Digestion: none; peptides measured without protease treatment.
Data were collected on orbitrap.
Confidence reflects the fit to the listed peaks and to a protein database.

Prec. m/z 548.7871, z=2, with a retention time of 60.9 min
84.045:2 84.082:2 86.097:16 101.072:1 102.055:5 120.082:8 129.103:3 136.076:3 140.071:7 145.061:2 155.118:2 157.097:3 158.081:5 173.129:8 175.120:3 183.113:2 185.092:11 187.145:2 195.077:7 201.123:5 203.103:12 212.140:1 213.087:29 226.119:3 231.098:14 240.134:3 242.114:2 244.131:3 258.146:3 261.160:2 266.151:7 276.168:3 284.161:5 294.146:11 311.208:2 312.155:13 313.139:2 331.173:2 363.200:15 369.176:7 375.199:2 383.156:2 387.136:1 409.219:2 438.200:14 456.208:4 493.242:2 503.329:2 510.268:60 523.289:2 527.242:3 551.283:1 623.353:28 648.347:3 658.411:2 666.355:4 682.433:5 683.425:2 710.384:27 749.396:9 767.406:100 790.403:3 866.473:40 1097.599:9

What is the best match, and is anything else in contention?
ETVGSIFSRT, probability 99%

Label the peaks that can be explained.
84.045 = immonium E-H2O; 86.097 = immonium L/I; 102.055 = a1; 120.082 = immonium F; 129.103 = int. VG-CO; 145.061 = int. GS; 157.097 = int. VG; 173.129 = int. TV-CO; 183.113 = int. TV-H2O; 201.123 = int. TV; 203.103 = a2; 213.087 = b2-H2O; 226.119 = int. VGS-H2O; 231.098 = b2; 240.134 = int. TVG-H2O; 244.131 = int. VGS; 258.146 = int. TVG; 261.160 = int. IF; 276.168 = y2; 312.155 = b3-H2O; 363.200 = y3; 369.176 = b4-H2O; 375.199 = y7-H2O++; 456.208 = b5-H2O; 493.242 = y4-NH3; 510.268 = y4; 623.353 = y5; 710.384 = y6; 749.396 = y7-H2O; 767.406 = y7; 866.473 = y8

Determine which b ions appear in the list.
b2.